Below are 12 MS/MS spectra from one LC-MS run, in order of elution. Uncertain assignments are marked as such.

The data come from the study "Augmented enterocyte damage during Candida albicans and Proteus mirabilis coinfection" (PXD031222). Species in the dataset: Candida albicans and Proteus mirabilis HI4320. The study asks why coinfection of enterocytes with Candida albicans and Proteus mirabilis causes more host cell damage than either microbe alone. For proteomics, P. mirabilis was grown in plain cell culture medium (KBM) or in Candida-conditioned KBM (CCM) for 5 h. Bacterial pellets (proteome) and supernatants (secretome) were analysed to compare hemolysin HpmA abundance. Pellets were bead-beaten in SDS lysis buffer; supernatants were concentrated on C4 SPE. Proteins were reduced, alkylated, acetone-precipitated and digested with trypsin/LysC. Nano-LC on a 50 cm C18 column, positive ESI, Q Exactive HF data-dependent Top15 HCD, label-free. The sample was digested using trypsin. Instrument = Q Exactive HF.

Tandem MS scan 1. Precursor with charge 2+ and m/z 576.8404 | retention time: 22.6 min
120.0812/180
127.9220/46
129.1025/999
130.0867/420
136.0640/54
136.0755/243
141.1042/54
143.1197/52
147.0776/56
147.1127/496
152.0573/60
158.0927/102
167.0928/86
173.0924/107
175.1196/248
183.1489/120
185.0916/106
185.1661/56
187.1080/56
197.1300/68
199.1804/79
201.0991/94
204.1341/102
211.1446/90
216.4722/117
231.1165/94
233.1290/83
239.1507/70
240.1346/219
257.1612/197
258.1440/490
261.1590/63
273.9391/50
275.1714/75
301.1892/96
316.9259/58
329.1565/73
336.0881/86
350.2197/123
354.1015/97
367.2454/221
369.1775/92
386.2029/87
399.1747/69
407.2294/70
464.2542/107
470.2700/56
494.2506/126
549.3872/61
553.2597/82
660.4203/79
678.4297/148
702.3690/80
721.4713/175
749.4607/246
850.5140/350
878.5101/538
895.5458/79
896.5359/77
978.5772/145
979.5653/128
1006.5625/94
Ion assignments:
129.1025	y1-H2O
130.0867	y1-NH3
147.1127	y1
183.1489	a2
211.1446	b2
257.1612	y2-H2O
258.1440	y2-NH3
275.1714	y2
350.2197	b3-NH3
367.2454	b3
386.2029	y3-H2O
660.4203	b6-H2O
678.4297	b6
721.4713	a7
749.4607	b7
850.5140	a8
878.5101	b8
978.5772	a9
1006.5625	b9
Best match: PLRPLTAEQK (near certain, 99%)
Explained intensity: 56%; Bonds covered: 6 of 9

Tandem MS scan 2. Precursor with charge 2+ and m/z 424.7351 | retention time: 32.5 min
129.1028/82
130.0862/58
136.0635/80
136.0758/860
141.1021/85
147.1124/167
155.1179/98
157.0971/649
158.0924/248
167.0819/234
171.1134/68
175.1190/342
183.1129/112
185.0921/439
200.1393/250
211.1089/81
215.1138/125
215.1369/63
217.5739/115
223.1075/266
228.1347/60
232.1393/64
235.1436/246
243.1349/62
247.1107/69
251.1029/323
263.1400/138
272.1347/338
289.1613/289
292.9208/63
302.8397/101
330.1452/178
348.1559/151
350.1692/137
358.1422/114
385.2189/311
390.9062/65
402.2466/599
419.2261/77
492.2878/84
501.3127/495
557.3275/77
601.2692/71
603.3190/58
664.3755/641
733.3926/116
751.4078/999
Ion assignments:
136.0758	imm Y
157.0971	a2
158.0924	y1-NH3
167.0819	b2-H2O
171.1134	internal LG
175.1190	y1
185.0921	b2
215.1138	y2-NH3
223.1075	internal SY-CO
228.1347	internal LGG
232.1393	y2
235.1436	internal YV-CO
251.1029	internal SY
263.1400	internal YV
272.1347	y3-NH3
289.1613	y3
330.1452	b3-H2O
348.1559	b3
350.1692	internal SYV
385.2189	y4-NH3
402.2466	y4
501.3127	y5
664.3755	y6
733.3926	y7-H2O
751.4078	y7
Best match: PSYVLGGR (near certain, 99%)
Explained intensity: 80%; Bonds covered: 7 of 7

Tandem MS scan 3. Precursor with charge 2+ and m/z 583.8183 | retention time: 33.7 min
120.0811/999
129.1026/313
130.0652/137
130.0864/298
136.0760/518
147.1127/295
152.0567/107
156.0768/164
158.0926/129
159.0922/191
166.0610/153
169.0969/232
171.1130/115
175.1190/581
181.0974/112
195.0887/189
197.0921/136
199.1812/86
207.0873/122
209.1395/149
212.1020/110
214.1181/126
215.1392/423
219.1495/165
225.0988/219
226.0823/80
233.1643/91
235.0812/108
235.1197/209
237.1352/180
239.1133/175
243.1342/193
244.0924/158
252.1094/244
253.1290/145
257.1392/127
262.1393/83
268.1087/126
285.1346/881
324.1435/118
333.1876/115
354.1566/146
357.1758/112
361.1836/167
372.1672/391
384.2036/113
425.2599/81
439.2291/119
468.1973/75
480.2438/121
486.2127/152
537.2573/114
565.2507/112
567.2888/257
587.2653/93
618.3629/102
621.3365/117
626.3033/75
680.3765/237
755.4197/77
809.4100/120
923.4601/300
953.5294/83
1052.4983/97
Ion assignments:
129.1026	y1-H2O
130.0864	y1-NH3
147.1127	y1
159.0922	imm W
197.0921	b2-NH3
214.1181	b2
333.1876	y2
618.3629	y5
755.4197	y6
953.5294	y8
Best match: VNPTHTLAWK (likely, 70%); else another sequence or form (long shot, 30%)

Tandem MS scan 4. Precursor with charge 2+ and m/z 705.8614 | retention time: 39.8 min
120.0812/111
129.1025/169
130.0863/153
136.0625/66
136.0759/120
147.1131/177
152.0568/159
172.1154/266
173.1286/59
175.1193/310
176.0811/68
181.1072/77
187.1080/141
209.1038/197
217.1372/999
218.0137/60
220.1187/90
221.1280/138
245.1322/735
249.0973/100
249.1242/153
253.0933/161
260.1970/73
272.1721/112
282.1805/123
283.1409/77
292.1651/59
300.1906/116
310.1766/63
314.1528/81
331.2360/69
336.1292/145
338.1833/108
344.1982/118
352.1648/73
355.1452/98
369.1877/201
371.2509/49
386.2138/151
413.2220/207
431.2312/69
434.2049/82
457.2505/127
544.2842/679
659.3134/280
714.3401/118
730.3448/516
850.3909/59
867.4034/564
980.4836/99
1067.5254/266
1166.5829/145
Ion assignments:
175.1193	y1
181.1072	internal HA-CO
187.1080	internal VS
209.1038	internal HA
217.1372	a2
245.1322	b2
282.1805	internal LVS-H2O
283.1409	internal APN
300.1906	internal LVS
338.1833	internal SIH
344.1982	b3
369.1877	y3-NH3
386.2138	y3
413.2220	b4-H2O
431.2312	b4
434.2049	y8++
457.2505	y4
544.2842	y5
659.3134	y6
730.3448	y7
850.3909	y8-NH3
867.4034	y8
980.4836	y9
1067.5254	y10
1166.5829	y11
Best match: MLVSIHADSAPNR (near certain, 99%)
Explained intensity: 68%; Bonds covered: 10 of 12; Peptide ends: one end was not made by the enzyme

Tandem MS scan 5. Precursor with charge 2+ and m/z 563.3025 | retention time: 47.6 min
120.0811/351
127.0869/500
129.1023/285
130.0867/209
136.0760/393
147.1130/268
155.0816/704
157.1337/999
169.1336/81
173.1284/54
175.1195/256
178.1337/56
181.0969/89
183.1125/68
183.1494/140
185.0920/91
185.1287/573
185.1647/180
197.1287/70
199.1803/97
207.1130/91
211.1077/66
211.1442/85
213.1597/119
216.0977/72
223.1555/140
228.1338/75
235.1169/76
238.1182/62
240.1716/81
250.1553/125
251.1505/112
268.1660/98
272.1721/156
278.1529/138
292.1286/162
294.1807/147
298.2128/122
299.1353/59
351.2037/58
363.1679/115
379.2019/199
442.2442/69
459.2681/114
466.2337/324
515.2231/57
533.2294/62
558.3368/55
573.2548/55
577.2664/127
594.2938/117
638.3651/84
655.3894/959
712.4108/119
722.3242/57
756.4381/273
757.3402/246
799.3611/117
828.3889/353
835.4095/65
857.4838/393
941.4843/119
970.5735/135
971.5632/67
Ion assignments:
129.1023	y1-H2O
130.0867	y1-NH3
136.0760	imm Y
147.1130	y1
157.1337	a2
185.1287	b2
278.1529	y2
298.2128	b3
363.1679	internal AYQ
379.2019	y3
466.2337	y4
577.2664	y5-NH3
594.2938	y5
828.3889	y7
941.4843	y8
Best match: ALIAYQSTMK (near certain, 99%)
Explained intensity: 37%; Bonds covered: 7 of 9; Peptide ends: one end was not made by the enzyme

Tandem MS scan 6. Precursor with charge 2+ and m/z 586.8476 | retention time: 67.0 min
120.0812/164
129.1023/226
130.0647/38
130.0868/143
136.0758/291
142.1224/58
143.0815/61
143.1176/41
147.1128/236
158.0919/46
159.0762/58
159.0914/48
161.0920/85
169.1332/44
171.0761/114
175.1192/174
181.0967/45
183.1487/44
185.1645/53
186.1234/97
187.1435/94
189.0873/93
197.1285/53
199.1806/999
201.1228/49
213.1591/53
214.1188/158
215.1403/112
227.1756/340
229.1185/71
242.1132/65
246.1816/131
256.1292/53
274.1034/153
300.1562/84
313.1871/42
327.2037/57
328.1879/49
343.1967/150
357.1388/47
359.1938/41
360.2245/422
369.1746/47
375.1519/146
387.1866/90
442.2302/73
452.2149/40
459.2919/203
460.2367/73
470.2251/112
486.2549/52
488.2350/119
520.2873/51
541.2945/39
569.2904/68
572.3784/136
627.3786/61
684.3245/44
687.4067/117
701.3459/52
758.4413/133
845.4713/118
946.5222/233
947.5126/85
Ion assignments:
129.1023	y1-H2O
130.0868	y1-NH3
147.1128	y1
159.0762	internal SA
161.0920	internal TS-CO
171.0761	internal TS-H2O
185.1645	internal LV-CO
186.1234	internal VN-CO
187.1435	internal LT-CO
189.0873	internal TS
197.1285	internal LT-H2O
199.1806	a2
201.1228	internal DL-CO
213.1591	internal LV
214.1188	internal VN
215.1403	internal LT
227.1756	b2
229.1185	internal DL
246.1816	y2
274.1034	internal SAD
300.1562	internal ADL
313.1871	internal VNV
327.2037	internal LVN
328.1879	internal DLV
343.1967	y3-NH3
360.2245	y3
375.1519	internal TSAD
387.1866	internal SADL
442.2302	internal DLVN
459.2919	y4
572.3784	y5
687.4067	y6
758.4413	y7
845.4713	y8
946.5222	y9
Best match: ILTSADLVNVK (near certain, 99%)
Explained intensity: 72%; Bonds covered: 9 of 10; Peptide ends: one end was not made by the enzyme

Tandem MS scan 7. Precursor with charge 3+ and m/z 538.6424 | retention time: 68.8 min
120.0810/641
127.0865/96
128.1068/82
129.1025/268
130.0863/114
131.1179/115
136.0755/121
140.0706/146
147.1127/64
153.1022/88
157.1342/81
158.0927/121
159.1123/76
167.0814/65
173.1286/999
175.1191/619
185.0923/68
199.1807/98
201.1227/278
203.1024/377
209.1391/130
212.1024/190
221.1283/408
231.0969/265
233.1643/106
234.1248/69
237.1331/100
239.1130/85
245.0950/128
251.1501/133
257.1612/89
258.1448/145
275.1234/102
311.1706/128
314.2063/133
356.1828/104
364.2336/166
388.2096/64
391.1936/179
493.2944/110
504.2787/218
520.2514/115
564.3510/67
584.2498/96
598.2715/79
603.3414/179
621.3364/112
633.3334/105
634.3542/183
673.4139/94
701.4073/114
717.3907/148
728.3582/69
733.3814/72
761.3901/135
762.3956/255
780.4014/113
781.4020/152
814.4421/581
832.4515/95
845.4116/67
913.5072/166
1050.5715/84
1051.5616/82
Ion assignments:
158.0927	y1-NH3
173.1286	a2
175.1191	y1
201.1227	b2
311.1706	internal VPN
314.2063	b3
364.2336	internal LLH
388.2096	internal LHH
391.1936	y3
504.2787	y4
564.3510	b5
603.3414	y5
673.4139	a6
701.4073	b6
717.3907	y6
814.4421	y7
913.5072	y8
1050.5715	y9
Best match: SLLLHHVPNVLSER (near certain, 99%)
Explained intensity: 40%; Bonds covered: 10 of 13; Peptide ends: one end was not made by the enzyme

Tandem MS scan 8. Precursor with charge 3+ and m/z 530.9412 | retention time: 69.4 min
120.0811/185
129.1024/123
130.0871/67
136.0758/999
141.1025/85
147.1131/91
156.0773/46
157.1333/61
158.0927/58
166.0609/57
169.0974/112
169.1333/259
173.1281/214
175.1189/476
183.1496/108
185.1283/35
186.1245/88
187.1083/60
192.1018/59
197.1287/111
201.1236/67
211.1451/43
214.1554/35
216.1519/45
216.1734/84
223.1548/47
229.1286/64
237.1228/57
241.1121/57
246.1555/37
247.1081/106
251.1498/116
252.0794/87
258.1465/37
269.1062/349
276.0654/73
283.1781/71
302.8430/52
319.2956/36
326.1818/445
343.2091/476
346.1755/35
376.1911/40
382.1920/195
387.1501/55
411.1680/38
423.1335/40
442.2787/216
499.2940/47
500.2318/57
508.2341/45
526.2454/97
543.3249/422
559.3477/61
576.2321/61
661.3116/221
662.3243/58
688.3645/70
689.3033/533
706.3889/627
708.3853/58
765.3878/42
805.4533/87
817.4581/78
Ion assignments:
136.0758	imm Y
141.1025	internal PA-CO
158.0927	y1-NH3
169.0974	internal PA
169.1333	internal PV-CO
173.1281	internal LS-CO
175.1189	y1
197.1287	internal PV
201.1236	internal LS
223.1548	internal HL-CO
229.1286	y2-NH3
241.1121	a2
246.1555	y2
251.1498	internal HL
258.1465	internal LSG
269.1062	b2
326.1818	y3-NH3
343.2091	y3
382.1920	b3
442.2787	y4
508.2341	b5-H2O
526.2454	b5
543.3249	y5
661.3116	a6
689.3033	b6
706.3889	y6
805.4533	y7
Best match: MHLSGYPVYTVPAR (near certain, 99%)
Explained intensity: 73%; Bonds covered: 11 of 13

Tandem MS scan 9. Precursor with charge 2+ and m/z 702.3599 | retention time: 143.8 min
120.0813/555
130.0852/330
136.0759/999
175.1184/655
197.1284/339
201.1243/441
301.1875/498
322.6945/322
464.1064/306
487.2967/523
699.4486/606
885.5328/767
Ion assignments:
175.1184	y1
487.2967	y4
699.4486	y6
885.5328	y7
Best match: M[Oxidation]N[Deamidated]GAQWLVQALR (likely, 65%); else another sequence or form (long shot, 35%)

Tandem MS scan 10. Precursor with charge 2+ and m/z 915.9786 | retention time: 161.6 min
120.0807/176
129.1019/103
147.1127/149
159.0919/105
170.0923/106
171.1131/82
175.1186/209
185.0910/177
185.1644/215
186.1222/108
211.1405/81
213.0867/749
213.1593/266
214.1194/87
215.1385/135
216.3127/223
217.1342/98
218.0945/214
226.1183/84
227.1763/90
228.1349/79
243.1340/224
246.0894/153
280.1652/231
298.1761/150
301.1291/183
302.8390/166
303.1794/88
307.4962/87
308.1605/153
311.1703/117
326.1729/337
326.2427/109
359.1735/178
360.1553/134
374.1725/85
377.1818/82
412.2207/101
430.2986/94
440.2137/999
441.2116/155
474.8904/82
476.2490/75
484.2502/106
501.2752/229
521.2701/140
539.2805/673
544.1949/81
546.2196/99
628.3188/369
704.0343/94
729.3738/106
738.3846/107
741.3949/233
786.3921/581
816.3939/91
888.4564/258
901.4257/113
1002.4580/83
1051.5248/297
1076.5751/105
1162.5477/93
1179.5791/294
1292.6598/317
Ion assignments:
120.0807	imm F
171.1131	internal GL
175.1186	y1
185.0910	a2
185.1644	internal VL-CO
186.1222	internal NV-CO
213.0867	b2
213.1593	internal VL
214.1194	internal NV
228.1349	internal LN
298.1761	a3
303.1794	y3
308.1605	b3-H2O
326.1729	b3
412.2207	a4
440.2137	b4
521.2701	b5-H2O
539.2805	b5
628.3188	y6
741.3949	y7
888.4564	y8
1051.5248	y9
1162.5477	y10-NH3
1179.5791	y10
1292.6598	y11
Best match: [Delta:H(2)C(2)]-EGLNVLQYFISTHGAR (very likely, 90%)
Explained intensity: 55%; Bonds covered: 11 of 15

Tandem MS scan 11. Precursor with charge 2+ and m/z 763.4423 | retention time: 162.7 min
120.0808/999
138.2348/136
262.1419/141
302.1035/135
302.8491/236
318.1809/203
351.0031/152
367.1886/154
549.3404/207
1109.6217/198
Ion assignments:
120.0808	imm F
262.1419	y2
318.1809	b3
549.3404	internal PPQIL
1109.6217	y9
Best match: IGFVPPQILIWDK (likely, 70%); else another sequence or form (long shot, 30%)

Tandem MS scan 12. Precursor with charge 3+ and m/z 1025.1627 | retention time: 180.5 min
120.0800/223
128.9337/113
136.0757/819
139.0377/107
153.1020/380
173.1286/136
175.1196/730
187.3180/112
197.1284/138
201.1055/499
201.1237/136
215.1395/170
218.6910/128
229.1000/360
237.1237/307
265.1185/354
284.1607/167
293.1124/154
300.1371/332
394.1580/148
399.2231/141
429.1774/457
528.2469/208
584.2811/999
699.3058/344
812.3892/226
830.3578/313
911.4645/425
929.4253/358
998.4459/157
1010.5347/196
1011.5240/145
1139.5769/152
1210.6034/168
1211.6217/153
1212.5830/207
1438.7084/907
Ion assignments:
120.0800	imm F
136.0757	imm Y
173.1286	internal SL-CO
175.1196	y1
197.1284	internal LT-H2O
201.1055	internal PM-CO
201.1237	internal SL
215.1395	internal LT
229.1000	internal PM
237.1237	internal TY-CO
265.1185	internal TY
293.1124	internal YE
300.1371	internal PMA
394.1580	internal TYE
399.2231	internal AEVV
429.1774	internal PMAE
528.2469	internal PMAEV
584.2811	y4
699.3058	y5
812.3892	y6
830.3578	b7
911.4645	y7
929.4253	b8
998.4459	b9-H2O
1010.5347	y8
1139.5769	y9
1210.6034	y10
1212.5830	b11-H2O
1438.7084	y12
Best match: MVYHGNQVSLTYEIPMAEVVLDFFDR (very likely, 90%)
Explained intensity: 88%; Bonds covered: 11 of 25; Peptide ends: one end was not made by the enzyme